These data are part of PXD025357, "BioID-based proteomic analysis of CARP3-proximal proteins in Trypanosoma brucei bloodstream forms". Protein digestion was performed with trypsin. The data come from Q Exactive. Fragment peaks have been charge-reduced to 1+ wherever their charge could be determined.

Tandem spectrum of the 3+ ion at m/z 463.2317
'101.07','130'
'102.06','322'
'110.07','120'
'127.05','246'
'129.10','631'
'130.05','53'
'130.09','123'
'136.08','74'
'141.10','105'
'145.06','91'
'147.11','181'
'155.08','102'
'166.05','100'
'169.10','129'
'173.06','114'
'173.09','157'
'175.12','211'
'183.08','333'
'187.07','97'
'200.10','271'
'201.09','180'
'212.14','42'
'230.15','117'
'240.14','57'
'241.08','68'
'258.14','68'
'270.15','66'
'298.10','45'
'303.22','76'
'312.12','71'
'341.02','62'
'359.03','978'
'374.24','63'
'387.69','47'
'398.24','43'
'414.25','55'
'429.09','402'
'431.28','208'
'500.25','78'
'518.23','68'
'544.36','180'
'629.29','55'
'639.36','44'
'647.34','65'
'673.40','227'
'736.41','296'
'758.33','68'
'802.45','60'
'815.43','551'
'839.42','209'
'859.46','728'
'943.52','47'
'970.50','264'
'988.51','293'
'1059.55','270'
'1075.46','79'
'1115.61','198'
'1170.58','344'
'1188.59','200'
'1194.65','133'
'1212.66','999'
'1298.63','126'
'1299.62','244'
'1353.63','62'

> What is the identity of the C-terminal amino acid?
Arginine, symbol R.

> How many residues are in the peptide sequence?
12 residues.

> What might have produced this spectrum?
AQEAEGEEIQKR - confident

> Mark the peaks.
y7	859.46
y10-H2O	1170.58
b2-NH3	183.08
imm E	102.06
y8	988.51
b2	200.10
y9	1059.55
y8-H2O	970.50
y11-NH3	1299.62
y5	673.40
y1	175.12
y3	431.28
y10	1188.59
y4	544.36
imm Q	101.07
y11-H2O	1298.63
y2	303.22
b3-NH3	312.12
y6	802.45
y3-NH3	414.25

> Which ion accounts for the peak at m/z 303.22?
m/z 303.22 is assigned as y2, that is, the last 2 residues (KR), charge 1+.

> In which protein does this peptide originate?
Paraflagellar rod component Par4, putative (Tb05.45E22.830, Q57Z01), residues 26 to 37.